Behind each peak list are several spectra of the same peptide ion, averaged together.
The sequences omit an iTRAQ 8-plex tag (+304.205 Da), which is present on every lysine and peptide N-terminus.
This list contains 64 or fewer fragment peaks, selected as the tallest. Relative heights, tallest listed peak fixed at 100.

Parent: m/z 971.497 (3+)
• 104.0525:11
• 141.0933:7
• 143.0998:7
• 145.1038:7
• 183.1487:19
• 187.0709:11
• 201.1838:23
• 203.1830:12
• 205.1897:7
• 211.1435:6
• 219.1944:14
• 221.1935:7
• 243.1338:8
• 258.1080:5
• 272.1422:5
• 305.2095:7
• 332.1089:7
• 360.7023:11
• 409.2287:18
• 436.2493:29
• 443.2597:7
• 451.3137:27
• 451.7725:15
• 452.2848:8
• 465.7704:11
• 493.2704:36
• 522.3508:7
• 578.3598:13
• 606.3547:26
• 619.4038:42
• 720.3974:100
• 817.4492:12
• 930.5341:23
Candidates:
* MGINPIMMSAGELESGNAGEPAK (probable, 90%)
Mods: only the fixed ones
Chemical formula: C109[13C]14H206N32[15N]2O40S3
Calculated mass: 2911.4703 Da
Share of listed intensity explained: 70%
Source protein: Ribulose bisphosphate carboxylase/oxygenase activase, chloroplastic (RCA, P10896)
Protein positions: 182-204
Residues the ladder does not order: M7-E20
Assignments: 720.3974 b4, 619.4038 y3, 493.2704 b2, 436.2493 b1, 451.3137 y1, 606.3547 b3, 930.5341 b6, 183.1487 PI-CO internal, 578.3598 a3, 817.4492 b5, 104.0525 immonium M, 187.0709 GE internal, 243.1338 EL internal, 305.2095 intact tag, 522.3508 y2, 211.1435 PI internal, 258.1080 AGE internal

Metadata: The specimen is from Arabidopsis thaliana. Note that fragmentation was by HCD.